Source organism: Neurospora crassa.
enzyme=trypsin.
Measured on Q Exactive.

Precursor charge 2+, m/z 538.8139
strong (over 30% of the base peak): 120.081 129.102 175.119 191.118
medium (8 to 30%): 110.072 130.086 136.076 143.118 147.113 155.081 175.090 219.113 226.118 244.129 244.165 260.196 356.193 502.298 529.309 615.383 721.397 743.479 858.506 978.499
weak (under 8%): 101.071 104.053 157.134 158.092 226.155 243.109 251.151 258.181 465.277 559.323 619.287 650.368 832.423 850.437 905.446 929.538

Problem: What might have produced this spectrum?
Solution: FADKINQLK
How sure: 90%
Could also be: none

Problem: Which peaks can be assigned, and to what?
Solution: 101.071 imm Q, 120.081 imm F, 129.102 y1-H2O+, 130.086 y1-NH3+, 147.113 y1+, 191.118 a2+, 219.113 b2+, 243.109 NQ internal, 244.129 DK internal, 260.196 y2+, 356.193 INQ internal, 465.277 y8++, 502.298 y4+, 615.383 y5+, 743.479 y6+, 858.506 y7+, 929.538 y8+

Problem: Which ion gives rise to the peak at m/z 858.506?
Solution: The peak at m/z 858.506 is assigned to y7+, which represents the last 7 residues (DKINQLK), charge 1+.

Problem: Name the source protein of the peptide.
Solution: Proteasome regulatory particle subunit (rpn-9, Q7S4V3), residues 68 to 76.

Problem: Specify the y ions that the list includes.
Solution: y1, y2, y4, y5, y6, y7 and y8.

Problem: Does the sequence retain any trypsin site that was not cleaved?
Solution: The sequence shows 1: after K4.